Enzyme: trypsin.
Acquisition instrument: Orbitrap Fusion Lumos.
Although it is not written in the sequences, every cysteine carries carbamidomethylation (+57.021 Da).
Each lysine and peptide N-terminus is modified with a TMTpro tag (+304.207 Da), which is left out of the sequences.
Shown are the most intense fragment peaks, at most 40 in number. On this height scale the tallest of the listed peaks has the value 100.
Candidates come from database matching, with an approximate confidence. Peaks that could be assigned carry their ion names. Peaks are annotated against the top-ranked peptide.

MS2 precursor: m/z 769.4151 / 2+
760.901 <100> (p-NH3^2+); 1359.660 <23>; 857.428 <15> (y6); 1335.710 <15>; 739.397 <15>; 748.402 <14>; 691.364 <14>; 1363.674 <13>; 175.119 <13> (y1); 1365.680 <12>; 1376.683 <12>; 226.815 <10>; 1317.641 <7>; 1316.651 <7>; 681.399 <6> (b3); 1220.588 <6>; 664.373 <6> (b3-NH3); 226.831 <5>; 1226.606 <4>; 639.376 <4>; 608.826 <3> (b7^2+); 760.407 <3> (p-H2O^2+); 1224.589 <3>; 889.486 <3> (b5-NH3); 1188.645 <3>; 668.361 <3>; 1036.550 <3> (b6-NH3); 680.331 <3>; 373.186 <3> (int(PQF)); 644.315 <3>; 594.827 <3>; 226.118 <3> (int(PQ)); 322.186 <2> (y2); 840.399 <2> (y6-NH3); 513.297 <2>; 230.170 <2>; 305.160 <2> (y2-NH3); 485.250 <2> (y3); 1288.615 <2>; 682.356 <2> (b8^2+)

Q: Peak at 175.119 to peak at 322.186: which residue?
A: The peaks are 147.067 apart, matching phenylalanine (F) with residue mass 147.068.

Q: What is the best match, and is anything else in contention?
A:
* GYRPQFYFR | firm, 99%